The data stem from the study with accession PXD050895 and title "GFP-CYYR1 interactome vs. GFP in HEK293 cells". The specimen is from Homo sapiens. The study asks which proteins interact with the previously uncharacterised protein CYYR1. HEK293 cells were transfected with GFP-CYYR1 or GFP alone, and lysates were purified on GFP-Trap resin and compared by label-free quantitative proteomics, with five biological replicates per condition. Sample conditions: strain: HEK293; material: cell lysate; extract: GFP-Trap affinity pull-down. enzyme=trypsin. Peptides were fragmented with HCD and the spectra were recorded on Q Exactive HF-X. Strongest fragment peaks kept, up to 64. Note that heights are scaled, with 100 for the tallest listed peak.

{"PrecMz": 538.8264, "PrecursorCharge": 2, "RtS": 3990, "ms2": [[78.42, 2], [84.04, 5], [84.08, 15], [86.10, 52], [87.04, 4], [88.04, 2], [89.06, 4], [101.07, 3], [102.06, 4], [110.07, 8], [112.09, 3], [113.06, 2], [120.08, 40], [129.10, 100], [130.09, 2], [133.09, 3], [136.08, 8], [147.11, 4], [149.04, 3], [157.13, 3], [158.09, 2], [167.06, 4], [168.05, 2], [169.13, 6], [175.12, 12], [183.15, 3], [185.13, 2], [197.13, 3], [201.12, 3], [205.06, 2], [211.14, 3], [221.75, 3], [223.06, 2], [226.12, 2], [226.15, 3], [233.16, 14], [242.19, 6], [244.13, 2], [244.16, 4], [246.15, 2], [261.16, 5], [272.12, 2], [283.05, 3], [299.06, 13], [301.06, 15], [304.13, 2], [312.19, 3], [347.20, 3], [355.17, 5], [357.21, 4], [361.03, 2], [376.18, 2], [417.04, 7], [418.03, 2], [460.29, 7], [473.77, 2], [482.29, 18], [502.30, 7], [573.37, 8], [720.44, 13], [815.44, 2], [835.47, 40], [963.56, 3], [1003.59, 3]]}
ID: IKDFLLTAR - very strong, 99%
Monoisotopic mass: 1075.6390 Da | Share of listed intensity explained: 49% | Bond coverage: 8 of 8 | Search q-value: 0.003 | Precursor neutral mass: 1075.638 Da | Termini: one end was not made by the enzyme | Order taken from the database: none
What each peak is: imm L/I (86.10); imm F (120.08); y7 (835.47); y8(2+) (482.29); imm K-NH3 (84.08); int FL-CO (233.16); y6 (720.44); y1 (175.12); y5 (573.37); y4 (460.29); b2 (242.19); int FL (261.16); b3 (357.21); y8 (963.56); y3 (347.20); imm R-NH3 (112.09); y1-NH3 (158.09); y8-NH3(2+) (473.77); imm D (88.04); b4-NH3(2+) (244.13); int DFL (376.18); y2 (246.15)